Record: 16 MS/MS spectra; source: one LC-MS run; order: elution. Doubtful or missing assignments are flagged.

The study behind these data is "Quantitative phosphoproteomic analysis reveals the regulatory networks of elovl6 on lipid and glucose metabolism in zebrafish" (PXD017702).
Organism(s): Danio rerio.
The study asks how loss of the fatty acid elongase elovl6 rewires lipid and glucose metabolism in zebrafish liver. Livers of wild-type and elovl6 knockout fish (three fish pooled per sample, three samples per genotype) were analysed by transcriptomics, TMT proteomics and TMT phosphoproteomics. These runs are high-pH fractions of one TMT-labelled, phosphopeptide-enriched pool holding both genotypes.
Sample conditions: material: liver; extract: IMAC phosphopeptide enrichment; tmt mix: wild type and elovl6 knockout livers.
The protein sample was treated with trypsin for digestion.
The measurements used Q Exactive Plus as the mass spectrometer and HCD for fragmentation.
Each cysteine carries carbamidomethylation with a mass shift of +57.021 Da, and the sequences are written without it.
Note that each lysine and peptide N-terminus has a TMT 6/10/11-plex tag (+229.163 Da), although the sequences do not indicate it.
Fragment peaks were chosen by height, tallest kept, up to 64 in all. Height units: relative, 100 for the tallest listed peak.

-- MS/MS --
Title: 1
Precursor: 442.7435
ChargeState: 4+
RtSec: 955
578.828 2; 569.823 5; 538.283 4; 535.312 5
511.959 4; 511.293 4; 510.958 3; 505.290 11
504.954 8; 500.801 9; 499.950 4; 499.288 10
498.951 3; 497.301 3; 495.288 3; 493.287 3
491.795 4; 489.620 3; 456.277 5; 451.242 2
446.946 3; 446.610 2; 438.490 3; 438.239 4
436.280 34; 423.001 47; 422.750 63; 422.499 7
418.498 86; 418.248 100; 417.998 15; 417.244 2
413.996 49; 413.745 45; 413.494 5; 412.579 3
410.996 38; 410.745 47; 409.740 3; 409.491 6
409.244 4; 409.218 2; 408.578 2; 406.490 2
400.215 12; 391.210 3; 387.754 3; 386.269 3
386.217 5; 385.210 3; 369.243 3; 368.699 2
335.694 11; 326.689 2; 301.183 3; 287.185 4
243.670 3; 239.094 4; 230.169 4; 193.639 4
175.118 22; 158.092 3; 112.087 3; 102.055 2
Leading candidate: RQSS(ph)EPKLER
Reliability: fairly confident
Also possible: none close
Modified residues: phosphorylation on S4; Precursor error: +0.2 ppm; Species: Danio rerio
Marked peaks:
418.25: precursor-H3PO4^4+
418.50: precursor-H3PO4^4+ isotope
436.28: y5^2+
175.12: y1
400.22: y3-NH3
335.69: b4-H3PO4^2+
500.80: y6^2+
535.31: y7-H3PO4^2+
230.17: intact tag
193.64: b1^2+
438.24: precursor-H2O^4+
491.80: y6-H2O^2+
386.27: b1
301.18: b3^2+
112.09: imm. R-NH3
387.75: y4^2+
438.49: precursor-NH3^4+
497.30: b2-NH3
158.09: y1-NH3
451.24: b7^3+
102.06: imm. E
578.83: y8-H3PO4^2+
417.24: y3

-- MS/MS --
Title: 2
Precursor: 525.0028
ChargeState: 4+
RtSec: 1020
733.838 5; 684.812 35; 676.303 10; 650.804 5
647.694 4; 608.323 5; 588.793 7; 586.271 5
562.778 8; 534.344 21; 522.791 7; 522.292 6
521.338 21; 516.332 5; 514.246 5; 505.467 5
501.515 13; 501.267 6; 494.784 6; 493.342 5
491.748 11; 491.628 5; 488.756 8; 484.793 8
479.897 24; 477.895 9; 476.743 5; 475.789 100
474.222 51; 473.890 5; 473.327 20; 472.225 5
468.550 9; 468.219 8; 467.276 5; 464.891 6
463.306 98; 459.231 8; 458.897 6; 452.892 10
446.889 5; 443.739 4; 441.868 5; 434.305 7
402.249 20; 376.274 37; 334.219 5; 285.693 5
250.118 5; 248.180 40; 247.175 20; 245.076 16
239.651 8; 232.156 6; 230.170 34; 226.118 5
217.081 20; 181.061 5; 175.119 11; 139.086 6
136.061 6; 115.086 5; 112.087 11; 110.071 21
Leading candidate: DEELSSHGSQS(ph)PASK
Reliability: leaning
Also possible: none close
Marked peaks:
463.31: y2
376.27: y1
684.81: b11-H3PO4^2+
230.17: intact tag
110.07: imm. H
534.34: y3
232.16: y2^2+
586.27: b9^2+
514.25: b7^2+
516.33: y3-H2O

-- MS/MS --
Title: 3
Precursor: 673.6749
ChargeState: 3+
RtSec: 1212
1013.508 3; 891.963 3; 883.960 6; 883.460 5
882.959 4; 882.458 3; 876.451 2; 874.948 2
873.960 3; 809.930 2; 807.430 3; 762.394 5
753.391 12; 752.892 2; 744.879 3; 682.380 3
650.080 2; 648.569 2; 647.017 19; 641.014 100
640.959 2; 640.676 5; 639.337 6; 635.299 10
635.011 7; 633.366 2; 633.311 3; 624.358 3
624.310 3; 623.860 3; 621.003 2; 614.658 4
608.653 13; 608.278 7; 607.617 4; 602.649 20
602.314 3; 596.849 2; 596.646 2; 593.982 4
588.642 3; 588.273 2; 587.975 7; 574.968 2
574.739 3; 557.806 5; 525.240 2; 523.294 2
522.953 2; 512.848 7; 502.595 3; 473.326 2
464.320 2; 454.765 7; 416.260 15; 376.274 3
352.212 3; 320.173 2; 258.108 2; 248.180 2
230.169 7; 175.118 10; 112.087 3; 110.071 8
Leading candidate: SNAHIRHS(ph)YIDLQR
Reliability: confident
Also possible: none close
Modified residues: phosphorylation on S8; Precursor error: -1.1 ppm; Species: Danio rerio
Marked peaks:
641.01: precursor-H3PO4^3+
416.26: y3
753.39: b11-H3PO4^2+
175.12: y1
110.07: imm. H
230.17: intact tag
454.77: b6^2+
639.34: b4
557.81: b8-H3PO4^2+
807.43: y6
873.96: b13-H3PO4^2+
112.09: imm. R-NH3
1013.51: y8-H3PO4
320.17: b4^2+
876.45: y7-H3PO4
523.29: b7^2+
809.93: b12-H3PO4^2+

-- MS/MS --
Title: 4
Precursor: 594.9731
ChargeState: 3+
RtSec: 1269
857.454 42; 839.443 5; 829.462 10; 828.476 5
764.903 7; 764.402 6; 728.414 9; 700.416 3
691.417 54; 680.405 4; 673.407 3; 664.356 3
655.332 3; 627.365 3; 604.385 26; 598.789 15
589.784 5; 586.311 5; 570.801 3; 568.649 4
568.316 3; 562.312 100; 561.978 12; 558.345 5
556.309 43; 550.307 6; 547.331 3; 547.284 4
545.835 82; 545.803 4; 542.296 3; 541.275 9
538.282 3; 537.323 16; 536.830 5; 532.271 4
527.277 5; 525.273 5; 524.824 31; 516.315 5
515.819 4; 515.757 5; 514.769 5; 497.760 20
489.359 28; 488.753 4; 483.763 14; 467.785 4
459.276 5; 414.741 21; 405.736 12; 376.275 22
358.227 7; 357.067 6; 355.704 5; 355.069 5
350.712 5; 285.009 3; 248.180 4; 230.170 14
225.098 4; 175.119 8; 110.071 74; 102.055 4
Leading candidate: QTVS(ph)TEHSDLK
Reliability: leaning
Also possible: QTVST(ph)EHSDLK, doubtful
Species: Danio rerio
Marked peaks, assuming the first:
562.31: precursor-H3PO4^3+
110.07: imm. H
691.42: y4
857.45: b6-H3PO4
489.36: y2
604.39: y3
376.28: y1
414.74: y5^2+
497.76: b7-H3PO4^2+
598.79: b9-H3PO4^2+
230.17: intact tag
405.74: y5-H2O^2+
541.28: b8-H3PO4^2+
728.41: b5-H3PO4
358.23: b1
459.28: b2
828.48: y5
558.35: b3
102.06: imm. E
225.10: internal-HS
664.36: y10-H3PO4^2+
655.33: b10-H3PO4^2+
673.41: y4-H2O
627.37: b4-H3PO4

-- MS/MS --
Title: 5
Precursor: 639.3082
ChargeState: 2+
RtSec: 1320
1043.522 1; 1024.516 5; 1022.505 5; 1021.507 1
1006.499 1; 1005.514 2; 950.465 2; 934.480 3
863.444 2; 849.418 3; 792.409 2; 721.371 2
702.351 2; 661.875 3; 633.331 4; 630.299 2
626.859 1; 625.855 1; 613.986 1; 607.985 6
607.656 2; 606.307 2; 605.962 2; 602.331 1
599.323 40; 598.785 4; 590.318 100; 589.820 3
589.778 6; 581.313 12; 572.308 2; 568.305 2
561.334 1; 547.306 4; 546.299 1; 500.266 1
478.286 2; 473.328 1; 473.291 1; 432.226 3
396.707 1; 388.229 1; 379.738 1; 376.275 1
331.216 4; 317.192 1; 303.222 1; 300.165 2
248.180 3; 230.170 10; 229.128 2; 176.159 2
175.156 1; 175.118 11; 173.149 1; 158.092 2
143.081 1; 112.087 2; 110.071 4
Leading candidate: TFS(ph)SSAAAAR
Reliability: confident
Also possible: none close
Modified residues: phosphorylation on S3; Precursor error: +0.2 ppm; Species: Danio rerio
Marked peaks:
590.32: precursor-H3PO4^2+
175.12: y1
230.17: intact tag
633.33: y7
331.22: b1
547.31: b3-H3PO4
849.42: y9-H3PO4
934.48: b8-H3PO4
702.35: y8-H3PO4
863.44: b7-H3PO4
792.41: b6-H3PO4
158.09: y1-NH3
229.13: y2-NH3
630.30: precursor-H2O^2+
721.37: b5-H3PO4
112.09: imm. R-NH3
300.17: y3-NH3
1005.51: b9-H3PO4
478.29: b2
546.30: y6
303.22: a1
388.23: y4
317.19: y3
143.08: internal-AA

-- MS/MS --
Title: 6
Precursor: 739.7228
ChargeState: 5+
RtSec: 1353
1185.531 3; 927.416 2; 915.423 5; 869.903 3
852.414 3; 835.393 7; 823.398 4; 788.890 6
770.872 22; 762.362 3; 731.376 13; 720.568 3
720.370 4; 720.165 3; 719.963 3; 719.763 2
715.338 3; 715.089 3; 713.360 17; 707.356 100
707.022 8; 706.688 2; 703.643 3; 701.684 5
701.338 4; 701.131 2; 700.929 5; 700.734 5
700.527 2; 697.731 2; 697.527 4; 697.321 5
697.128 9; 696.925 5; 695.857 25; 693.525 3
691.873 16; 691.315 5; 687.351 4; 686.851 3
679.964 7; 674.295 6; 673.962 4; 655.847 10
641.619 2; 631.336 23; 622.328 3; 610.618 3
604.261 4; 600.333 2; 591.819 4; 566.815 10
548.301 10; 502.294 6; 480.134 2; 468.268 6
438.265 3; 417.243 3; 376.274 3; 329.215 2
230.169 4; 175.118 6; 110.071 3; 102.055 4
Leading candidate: ALSRPPEDSQDDES(ph)DS(ph)DAEEEQQNTKR
Reliability: confident
Also possible: none close
Modified residues: phosphorylation on S14 and phosphorylation on S16; Precursor error: +1.5 ppm; Species: Danio rerio
Marked peaks:
695.86: y9^2+
631.34: y8^2+
770.87: b12^2+
713.36: b11^2+
731.38: y10^2+
548.30: b8^2+
566.82: y7^2+
655.85: b10^2+
835.39: b13^2+
502.29: y6^2+
175.12: y1
788.89: y11^2+
102.06: imm. E
591.82: b9^2+
823.40: y12-H3PO4^2+
230.17: intact tag
687.35: y9-NH3^2+
762.36: b12-NH3^2+
686.85: y9-H2O^2+
438.27: y5^2+
869.90: b14-H3PO4^2+
622.33: y8-H2O^2+
927.42: b15-H3PO4^2+
329.22: b4^2+

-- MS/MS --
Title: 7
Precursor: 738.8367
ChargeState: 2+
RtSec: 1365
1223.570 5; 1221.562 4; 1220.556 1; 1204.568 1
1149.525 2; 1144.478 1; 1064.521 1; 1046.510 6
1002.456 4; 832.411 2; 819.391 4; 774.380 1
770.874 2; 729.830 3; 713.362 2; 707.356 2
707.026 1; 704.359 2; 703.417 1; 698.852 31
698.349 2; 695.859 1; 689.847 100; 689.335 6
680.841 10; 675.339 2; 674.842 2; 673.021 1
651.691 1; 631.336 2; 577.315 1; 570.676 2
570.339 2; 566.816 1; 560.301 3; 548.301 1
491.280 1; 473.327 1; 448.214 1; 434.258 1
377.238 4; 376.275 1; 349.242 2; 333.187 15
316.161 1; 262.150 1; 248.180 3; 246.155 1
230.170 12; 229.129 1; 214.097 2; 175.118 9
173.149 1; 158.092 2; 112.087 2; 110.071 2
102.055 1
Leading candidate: FGGS(ph)GSQVDSAR
Reliability: confident
Also possible: none close
Modified residues: phosphorylation on S4; Precursor error: -1.4 ppm; Species: Danio rerio
Marked peaks:
689.85: precursor-H3PO4^2+
333.19: y3
230.17: intact tag
175.12: y1
1046.51: b9-H3PO4
819.39: y8
377.24: b1
1002.46: y11-H3PO4
560.30: b4-H3PO4
729.83: precursor-H2O^2+
349.24: a1
675.34: y6
832.41: b7-H3PO4
704.36: b6-H3PO4
158.09: y1-NH3
112.09: imm. R-NH3
448.21: y4
491.28: b3
1204.57: b11-H3PO4
246.16: y2
434.26: b2
316.16: y3-NH3
229.13: y2-NH3
1144.48: b9

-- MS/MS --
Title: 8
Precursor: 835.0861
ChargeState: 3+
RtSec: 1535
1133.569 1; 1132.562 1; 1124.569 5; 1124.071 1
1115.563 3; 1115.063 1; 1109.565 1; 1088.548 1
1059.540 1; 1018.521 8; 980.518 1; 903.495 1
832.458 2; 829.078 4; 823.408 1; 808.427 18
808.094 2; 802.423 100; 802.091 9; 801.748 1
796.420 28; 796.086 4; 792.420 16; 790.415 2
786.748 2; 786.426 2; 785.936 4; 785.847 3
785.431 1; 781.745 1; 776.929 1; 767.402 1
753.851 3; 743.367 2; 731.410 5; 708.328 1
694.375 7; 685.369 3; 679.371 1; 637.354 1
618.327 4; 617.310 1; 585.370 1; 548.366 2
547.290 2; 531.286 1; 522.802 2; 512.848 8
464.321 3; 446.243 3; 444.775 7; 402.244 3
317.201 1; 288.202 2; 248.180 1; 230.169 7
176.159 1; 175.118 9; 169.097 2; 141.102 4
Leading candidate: SETALTADNTQSS(ph)KENIR
Reliability: tentative
Also possible: SETALTADNTQS(ph)SKENIR, tentative
Species: Danio rerio
Marked peaks, assuming the first:
802.42: precursor-H3PO4^3+
175.12: y1
1018.52: b8
230.17: intact tag
694.38: y10-H3PO4^2+
444.78: y5^2+
1124.57: y7-H2O
731.41: b5
618.33: b4
829.08: precursor-H2O^3+
446.24: b2
402.24: y3
288.20: y2
832.46: b6
743.37: y10^2+
547.29: b3
522.80: y7-H3PO4^2+
531.29: y4
317.20: b1
1133.57: b9 isotope
1132.56: b9
903.50: b7
980.52: y16-H3PO4^2+
637.35: y9-H3PO4^2+
1059.54: b16-H3PO4^2+

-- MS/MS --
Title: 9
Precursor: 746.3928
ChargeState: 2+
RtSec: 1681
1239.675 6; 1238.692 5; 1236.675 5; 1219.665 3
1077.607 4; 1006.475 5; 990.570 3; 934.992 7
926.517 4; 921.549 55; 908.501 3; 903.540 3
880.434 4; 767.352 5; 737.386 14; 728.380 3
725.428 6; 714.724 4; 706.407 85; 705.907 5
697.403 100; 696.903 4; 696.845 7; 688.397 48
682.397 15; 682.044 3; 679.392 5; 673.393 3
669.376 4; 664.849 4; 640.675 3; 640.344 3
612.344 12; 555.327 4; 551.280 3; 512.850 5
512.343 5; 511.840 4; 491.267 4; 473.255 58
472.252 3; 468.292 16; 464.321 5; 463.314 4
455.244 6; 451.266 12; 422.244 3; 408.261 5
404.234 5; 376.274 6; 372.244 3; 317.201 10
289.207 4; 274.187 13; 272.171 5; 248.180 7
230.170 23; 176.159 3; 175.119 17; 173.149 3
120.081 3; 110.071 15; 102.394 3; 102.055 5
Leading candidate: SSS(ph)PVIGSPPVR
Reliability: confident
Also possible: none close
Modified residues: phosphorylation on S3; Precursor error: +0.9 ppm; Species: Danio rerio
Marked peaks:
697.40: precursor-H3PO4^2+
473.26: b3-H3PO4
921.55: y9
230.17: intact tag
175.12: y1
468.29: y4
737.39: precursor-H2O^2+
274.19: y2
451.27: y4-NH3
612.34: y6
317.20: b1
725.43: y7
404.23: b2
1006.48: b8-H2O
767.35: b5
926.52: b8-H3PO4
669.38: b5-H3PO4
880.43: b6
555.33: y5
1077.61: y11-H3PO4
289.21: a1
903.54: y9-H2O
990.57: y10-H3PO4

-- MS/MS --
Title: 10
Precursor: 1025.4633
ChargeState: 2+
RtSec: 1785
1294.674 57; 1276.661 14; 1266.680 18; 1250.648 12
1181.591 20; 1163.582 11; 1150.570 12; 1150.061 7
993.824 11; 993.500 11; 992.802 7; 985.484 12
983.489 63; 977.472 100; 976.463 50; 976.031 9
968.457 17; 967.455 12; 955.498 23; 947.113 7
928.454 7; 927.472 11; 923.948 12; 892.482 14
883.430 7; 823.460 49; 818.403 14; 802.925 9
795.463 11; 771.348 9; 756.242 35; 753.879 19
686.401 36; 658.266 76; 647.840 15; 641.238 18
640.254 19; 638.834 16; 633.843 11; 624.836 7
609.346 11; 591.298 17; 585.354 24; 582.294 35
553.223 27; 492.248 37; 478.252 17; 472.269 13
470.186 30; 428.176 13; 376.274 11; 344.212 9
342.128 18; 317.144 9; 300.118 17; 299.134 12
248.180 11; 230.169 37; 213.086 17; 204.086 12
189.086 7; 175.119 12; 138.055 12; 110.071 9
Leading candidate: NQLTHCPTLPDEQT(ph)S
Reliability: confident
Also possible: none close
Modified residues: phosphorylation on T14; Precursor error: +2.1 ppm; Species: Danio rerio
Marked peaks:
658.27: y6-H3PO4
983.49: b6
1294.67: b9
976.46: precursor-H3PO4^2+
823.46: b5
230.17: intact tag
686.40: b4
756.24: y6
582.29: b8-H2O^2+
470.19: internal-PDEQ
585.35: b3
955.50: a6
1181.59: b8
753.88: b11^2+
342.13: internal-PDE
1266.68: a9
213.09: internal-PD
591.30: b8^2+
638.83: b9-H2O^2+
647.84: b9^2+
818.40: b12^2+
1276.66: b9-H2O
472.27: b2
923.95: b14-H3PO4^2+
795.46: a5
1163.58: b8-H2O
110.07: imm. H
317.14: y3-H3PO4
344.21: b1
771.35: y7-H3PO4
189.09: y2-H3PO4

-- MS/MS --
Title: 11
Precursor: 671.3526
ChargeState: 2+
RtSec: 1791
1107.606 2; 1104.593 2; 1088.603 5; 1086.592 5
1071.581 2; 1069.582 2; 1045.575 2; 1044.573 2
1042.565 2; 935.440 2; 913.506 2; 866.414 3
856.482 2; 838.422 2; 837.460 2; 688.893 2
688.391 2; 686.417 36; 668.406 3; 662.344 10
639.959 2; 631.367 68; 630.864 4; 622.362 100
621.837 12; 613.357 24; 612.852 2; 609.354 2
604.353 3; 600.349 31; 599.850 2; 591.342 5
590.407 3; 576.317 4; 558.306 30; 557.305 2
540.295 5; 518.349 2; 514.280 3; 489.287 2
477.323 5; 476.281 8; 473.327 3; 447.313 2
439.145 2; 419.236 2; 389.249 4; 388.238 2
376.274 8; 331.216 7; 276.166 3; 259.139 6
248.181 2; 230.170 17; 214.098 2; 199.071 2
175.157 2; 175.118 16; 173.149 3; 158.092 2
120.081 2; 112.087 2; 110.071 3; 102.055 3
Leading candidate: TGTS(ph)PISLTR
Reliability: confident
Also possible: none close
Modified residues: phosphorylation on S4; Precursor error: +0.2 ppm; Species: Danio rerio
Marked peaks:
622.36: precursor-H3PO4^2+
686.42: y6
558.31: b4-H3PO4
230.17: intact tag
175.12: y1
662.34: precursor-H2O^2+
476.28: y4
331.22: b1
259.14: y2-NH3
389.25: y3
276.17: y2
668.41: y6-H2O
866.41: b6
388.24: b2
158.09: y1-NH3
838.42: a6
913.51: y9-H3PO4
489.29: b3
112.09: imm. R-NH3
935.44: b7-H2O
856.48: y8-H3PO4

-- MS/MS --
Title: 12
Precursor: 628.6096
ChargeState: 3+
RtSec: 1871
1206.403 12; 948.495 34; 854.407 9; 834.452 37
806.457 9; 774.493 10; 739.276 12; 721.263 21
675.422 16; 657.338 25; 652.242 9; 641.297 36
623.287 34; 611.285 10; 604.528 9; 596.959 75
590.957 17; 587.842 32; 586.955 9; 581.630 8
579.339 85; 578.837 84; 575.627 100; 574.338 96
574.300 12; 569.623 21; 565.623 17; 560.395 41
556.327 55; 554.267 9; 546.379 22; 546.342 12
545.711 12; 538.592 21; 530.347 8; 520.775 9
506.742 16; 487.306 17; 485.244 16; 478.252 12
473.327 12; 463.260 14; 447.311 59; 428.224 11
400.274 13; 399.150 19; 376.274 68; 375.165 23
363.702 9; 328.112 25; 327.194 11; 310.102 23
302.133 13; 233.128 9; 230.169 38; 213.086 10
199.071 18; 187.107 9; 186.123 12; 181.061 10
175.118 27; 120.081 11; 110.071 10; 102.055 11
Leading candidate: GISSPYNVSS(ph)GPSS(ph)R
Reliability: tentative
Also possible: GISSPYNVSS(ph)GPS(ph)SR, doubtful; GISSPYNVS(ph)SGPSS(ph)R, doubtful; GISSPYNVS(ph)SGPS(ph)SR, doubtful
Species: Danio rerio
Marked peaks, assuming the first:
574.34: b4
556.33: b4-H2O
230.17: intact tag
834.45: b6
948.50: b7
175.12: y1
375.17: internal-PYN
487.31: b3
485.24: y5-H3PO4
400.27: b2
546.34: a4
739.28: y7-H3PO4
428.22: y4-H3PO4
806.46: a6
652.24: y6-H3PO4

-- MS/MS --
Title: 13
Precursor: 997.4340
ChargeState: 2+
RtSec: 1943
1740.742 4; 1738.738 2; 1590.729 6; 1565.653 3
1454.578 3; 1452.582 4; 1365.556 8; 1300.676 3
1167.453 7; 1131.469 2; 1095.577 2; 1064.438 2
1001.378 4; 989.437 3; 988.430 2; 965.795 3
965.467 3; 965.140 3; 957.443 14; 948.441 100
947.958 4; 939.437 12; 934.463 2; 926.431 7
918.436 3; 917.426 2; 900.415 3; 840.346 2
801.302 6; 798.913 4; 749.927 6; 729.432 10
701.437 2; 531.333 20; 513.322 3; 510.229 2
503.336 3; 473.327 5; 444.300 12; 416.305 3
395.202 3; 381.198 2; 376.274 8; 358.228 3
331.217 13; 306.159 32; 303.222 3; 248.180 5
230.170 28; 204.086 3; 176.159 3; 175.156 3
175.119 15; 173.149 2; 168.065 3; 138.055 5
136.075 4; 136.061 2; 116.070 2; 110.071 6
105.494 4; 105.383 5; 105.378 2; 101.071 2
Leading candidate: TLSPTPS(ph)AEGCYDMR
Reliability: confident
Also possible: none close
Modified residues: phosphorylation on S7; Precursor error: +0.5 ppm; Species: Danio rerio
Marked peaks:
948.44: precursor-H3PO4^2+
306.16: y2
230.17: intact tag
531.33: b3
175.12: y1
331.22: b1
444.30: b2
729.43: b5
1365.56: y12-H3PO4
1167.45: y10-H3PO4
1590.73: b13-H3PO4
801.30: y6
1001.38: y8
1452.58: y13-H3PO4
136.08: imm. Y
416.31: a2
513.32: b3-H2O
503.34: a3
303.22: a1
1095.58: b9-H3PO4
988.43: precursor-H2O^2+
701.44: a5

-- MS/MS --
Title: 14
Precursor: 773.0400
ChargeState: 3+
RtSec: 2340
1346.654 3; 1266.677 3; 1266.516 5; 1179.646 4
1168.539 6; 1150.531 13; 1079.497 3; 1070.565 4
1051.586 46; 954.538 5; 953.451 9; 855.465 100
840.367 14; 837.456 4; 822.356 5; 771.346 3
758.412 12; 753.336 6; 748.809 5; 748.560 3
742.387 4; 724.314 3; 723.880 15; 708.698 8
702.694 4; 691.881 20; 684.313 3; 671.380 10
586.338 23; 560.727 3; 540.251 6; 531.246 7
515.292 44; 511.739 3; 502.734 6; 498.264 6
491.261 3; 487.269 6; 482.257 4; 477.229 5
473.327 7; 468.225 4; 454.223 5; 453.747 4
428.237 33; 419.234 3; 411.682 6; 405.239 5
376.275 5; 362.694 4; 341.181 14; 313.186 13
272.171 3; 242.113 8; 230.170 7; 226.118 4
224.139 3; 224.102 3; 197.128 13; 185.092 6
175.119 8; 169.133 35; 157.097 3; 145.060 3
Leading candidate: TS(ph)SVSS(ph)ISGAPVPSGVPGSVR
Reliability: doubtful
Also possible: TSS(ph)VSS(ph)ISGAPVPSGVPGSVR, doubtful; T(ph)SSVSS(ph)ISGAPVPSGVPGSVR, doubtful; TS(ph)SVS(ph)SISGAPVPSGVPGSVR, doubtful
Species: Danio rerio
Marked peaks, assuming the first:
855.47: y9
1051.59: y11
515.29: y5
169.13: internal-PV-CO
428.24: y9^2+
586.34: b4-H3PO4
840.37: b6-H3PO4
341.18: internal-VPSG
197.13: internal-PV
758.41: y8
671.38: y7
953.45: b7-H3PO4
175.12: y1
242.11: internal-PSG
230.17: intact tag
1168.54: b10-H3PO4
185.09: internal-PS
498.26: y5-NH3
753.34: b5-H2O
487.27: b3-H3PO4
1266.52: b10
954.54: y10
226.12: internal-GAP
1179.65: y13
837.46: y9-H2O
224.10: internal-PSG-H2O
771.35: b5
157.10: internal-GV
684.31: b4
1266.68: y14
145.06: internal-SG
419.23: y9-H2O^2+

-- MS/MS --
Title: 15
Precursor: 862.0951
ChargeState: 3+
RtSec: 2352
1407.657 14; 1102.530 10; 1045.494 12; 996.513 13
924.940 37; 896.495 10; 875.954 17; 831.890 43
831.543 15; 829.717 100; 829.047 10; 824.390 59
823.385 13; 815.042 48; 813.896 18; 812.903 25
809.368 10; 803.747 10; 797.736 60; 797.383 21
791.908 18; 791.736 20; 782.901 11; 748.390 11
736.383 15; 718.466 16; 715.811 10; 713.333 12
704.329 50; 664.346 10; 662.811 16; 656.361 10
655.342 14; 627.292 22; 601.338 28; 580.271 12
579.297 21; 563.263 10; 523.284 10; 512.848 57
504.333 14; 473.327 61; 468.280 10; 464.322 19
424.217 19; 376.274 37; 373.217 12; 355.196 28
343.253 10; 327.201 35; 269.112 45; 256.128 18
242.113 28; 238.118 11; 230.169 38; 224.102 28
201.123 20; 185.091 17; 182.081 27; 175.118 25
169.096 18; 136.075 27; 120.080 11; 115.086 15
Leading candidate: RSNSS(ph)GNLQATPASPAPSGIISY
Reliability: tentative
Also possible: RSNS(ph)SGNLQATPASPAPSGIISY, doubtful; RS(ph)NSSGNLQATPASPAPSGIISY, doubtful
Species: Danio rerio
Marked peaks, assuming the first:
704.33: b11-H2O^2+
269.11: y2
831.89: b14-H2O^2+
230.17: intact tag
924.94: b16^2+
355.20: internal-PSGI
242.11: internal-PSG
224.10: internal-PSG-H2O
136.08: imm. Y
182.08: y1
627.29: b9^2+
797.38: b13^2+
424.22: internal-PASPA
256.13: internal-PAS
791.91: b14-H3PO4^2+
875.95: b16-H3PO4^2+
662.81: b10^2+
736.38: y7
1407.66: b11-H2O
996.51: b19-H3PO4^2+
713.33: b11^2+
1045.49: b19^2+
748.39: b13-H3PO4^2+
238.12: internal-PAS-H2O
468.28: internal-PSGII
523.28: internal-PAPSGI
656.36: b4-H2O
664.35: b11-H3PO4^2+
563.26: b8^2+

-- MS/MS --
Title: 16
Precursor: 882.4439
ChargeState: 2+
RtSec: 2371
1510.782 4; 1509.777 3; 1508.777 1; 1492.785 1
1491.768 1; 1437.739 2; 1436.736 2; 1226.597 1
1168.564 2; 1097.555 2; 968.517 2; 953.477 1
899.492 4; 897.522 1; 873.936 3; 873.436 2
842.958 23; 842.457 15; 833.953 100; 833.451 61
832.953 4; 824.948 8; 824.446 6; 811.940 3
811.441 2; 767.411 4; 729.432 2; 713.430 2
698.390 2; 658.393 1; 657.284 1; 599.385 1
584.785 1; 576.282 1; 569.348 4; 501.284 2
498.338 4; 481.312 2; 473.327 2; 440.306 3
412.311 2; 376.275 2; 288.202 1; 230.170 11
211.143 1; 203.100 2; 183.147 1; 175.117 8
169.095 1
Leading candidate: PLEES(ph)GENTPLLR
Reliability: confident
Also possible: none close
Modified residues: phosphorylation on S5; Precursor error: +1.5 ppm; Species: Danio rerio
Marked peaks:
833.95: precursor-H3PO4^2+ isotope
833.45: precursor-H3PO4^2+
230.17: intact tag
175.12: y1
569.35: b3
498.34: y4
767.41: b5-H3PO4
899.49: y8
873.94: precursor-H2O^2+ isotope
440.31: b2
698.39: b4
873.44: precursor-H2O^2+
713.43: y6
1097.56: y10-H3PO4
481.31: y4-NH3
1168.56: b9-H3PO4
412.31: a2
968.52: y9-H3PO4
599.39: y5
1226.60: y11-H3PO4
211.14: internal-PL
183.15: internal-PL-CO
288.20: y2
953.48: b7-H3PO4